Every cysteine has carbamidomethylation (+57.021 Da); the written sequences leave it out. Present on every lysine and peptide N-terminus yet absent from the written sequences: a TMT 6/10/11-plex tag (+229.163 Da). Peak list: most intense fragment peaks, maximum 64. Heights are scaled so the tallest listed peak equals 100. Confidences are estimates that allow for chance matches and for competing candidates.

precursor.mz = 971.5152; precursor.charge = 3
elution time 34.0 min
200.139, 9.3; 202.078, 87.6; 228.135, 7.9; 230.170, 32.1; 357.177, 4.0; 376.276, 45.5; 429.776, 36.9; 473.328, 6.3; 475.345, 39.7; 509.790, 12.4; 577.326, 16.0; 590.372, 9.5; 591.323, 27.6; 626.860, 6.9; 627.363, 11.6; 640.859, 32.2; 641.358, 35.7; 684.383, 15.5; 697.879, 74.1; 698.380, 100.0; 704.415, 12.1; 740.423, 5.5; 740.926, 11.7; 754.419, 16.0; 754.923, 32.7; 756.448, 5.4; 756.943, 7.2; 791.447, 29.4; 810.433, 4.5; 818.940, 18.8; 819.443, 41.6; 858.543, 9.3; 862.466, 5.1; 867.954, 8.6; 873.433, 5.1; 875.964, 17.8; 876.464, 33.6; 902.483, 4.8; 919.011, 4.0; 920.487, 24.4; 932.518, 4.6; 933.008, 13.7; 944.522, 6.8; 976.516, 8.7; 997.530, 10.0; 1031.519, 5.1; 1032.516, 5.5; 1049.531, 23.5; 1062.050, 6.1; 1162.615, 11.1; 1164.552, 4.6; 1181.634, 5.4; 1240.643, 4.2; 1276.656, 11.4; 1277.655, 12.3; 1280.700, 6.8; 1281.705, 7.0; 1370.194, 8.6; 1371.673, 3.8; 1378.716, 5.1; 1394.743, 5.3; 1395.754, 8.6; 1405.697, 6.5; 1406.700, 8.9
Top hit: GKVDCYVNIENLEESNDVK (60%) / GKVDCYVNLENLEESNDVK (40%)
Neutral mass: 2911.524 Da
Ion assignments under the best match:
376.276	y1
475.345	y2
590.372	y3
704.415	y4
791.447	y5
920.487	y6
1049.531	y7
1162.615	y8
1276.656	y9
1405.697	y10
858.543	b4
429.776	b4++
509.790	b5++
1181.634	b6
591.323	b6++
1280.700	b7
640.859	b7++
1394.743	b8
697.879	b8++
754.419	b9++
818.940	b10++
875.964	b11++
932.518	b12++
902.483	y6-H2O
1031.519	y7-H2O
1032.516	y7-NH3
810.433	b10-NH3++
200.139	NI-CO internal
228.135	NI internal
357.177	NIE internal
230.170	cleaved tag
641.358	b7++ isotope
698.380	b8++ isotope
876.464	b11++ isotope
1277.655	y9 isotope
1281.705	b7 isotope
1395.754	b8 isotope
1406.700	y10 isotope

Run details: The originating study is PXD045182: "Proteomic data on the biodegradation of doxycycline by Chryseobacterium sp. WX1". Sample organism: Chryseobacterium sp. P567. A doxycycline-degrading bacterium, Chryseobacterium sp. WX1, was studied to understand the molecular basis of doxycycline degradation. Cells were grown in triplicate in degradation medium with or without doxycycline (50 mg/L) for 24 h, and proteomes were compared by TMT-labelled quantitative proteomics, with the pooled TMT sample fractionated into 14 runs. Experimental condition: strain: WX1; material: cells; time: 24 h; medium: doxycycline degradation medium. enzyme=trypsin. Acquired on Orbitrap Exploris 480 with HCD.